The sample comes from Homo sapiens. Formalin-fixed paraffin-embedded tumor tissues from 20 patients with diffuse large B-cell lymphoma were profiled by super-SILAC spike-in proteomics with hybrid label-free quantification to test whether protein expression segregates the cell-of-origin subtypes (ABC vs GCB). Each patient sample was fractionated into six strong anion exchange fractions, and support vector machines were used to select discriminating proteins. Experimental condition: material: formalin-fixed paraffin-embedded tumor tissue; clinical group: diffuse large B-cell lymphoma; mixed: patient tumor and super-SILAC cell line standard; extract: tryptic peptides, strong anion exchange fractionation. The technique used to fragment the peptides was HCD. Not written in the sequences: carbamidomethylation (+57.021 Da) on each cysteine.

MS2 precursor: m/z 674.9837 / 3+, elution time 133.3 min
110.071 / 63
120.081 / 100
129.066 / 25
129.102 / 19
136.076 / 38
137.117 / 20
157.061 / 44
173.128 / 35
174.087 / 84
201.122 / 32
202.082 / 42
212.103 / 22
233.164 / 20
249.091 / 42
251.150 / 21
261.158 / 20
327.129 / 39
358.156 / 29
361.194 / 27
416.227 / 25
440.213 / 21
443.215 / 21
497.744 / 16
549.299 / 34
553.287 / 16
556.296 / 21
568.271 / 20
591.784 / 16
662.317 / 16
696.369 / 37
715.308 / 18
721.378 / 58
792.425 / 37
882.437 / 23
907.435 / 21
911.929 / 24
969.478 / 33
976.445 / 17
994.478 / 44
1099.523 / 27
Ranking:
1. NSPNDLQM[Oxidation]LSDAPAHHLF (confidence 90%)
Modified residues: oxidation on M8
Bonds covered: 7 of 17
Protein's organism: Homo sapiens
Annotation:
110.071 → imm. H
120.081 → imm. F
173.128 → int LS-28
174.087 → a2
201.122 → int LS
202.082 → b2
212.103 → int PN
251.150 → int HL
261.158 → y2-18
327.129 → int PND
361.194 → y6^2
416.227 → y3
440.213 → int PNDL
443.215 → int PAHH
497.744 → y9^2
553.287 → y4
556.296 → int PAHHL
568.271 → int PNDLQ
715.308 → int PNDLQM[Oxidation]
721.378 → y6
792.425 → y7
907.435 → y8
976.445 → y9-18
994.478 → y9